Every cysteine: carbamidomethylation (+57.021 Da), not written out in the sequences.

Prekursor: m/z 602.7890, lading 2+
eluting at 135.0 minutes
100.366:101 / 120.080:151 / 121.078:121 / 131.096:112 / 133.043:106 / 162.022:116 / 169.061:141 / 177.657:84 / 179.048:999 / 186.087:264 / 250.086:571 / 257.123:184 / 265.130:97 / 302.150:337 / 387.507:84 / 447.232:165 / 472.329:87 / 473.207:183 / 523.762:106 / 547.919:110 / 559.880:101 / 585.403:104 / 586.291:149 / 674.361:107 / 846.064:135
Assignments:
179.048: y1
250.086: y2
186.087: b2
257.123: b3
169.061: b2-17
473.207: int(PEVM(+15.99))
586.291: int(PEVM(+15.99)I)
133.043: imm. C(cam)
Candidate: GQAPEVM(+15.99)IIAC (prob. 80%)

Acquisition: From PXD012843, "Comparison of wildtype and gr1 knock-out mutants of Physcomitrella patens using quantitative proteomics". This sample is of Physcomitrium patens origin. The sample: material: protonema; treatment: high light; time: 1 h; mixed genotypes: wild type background (plastid roGFP2 sensor line) and gr1 knockout. Digestion enzyme: trypsin. Which instrument and fragmentation? Q Exactive and HCD.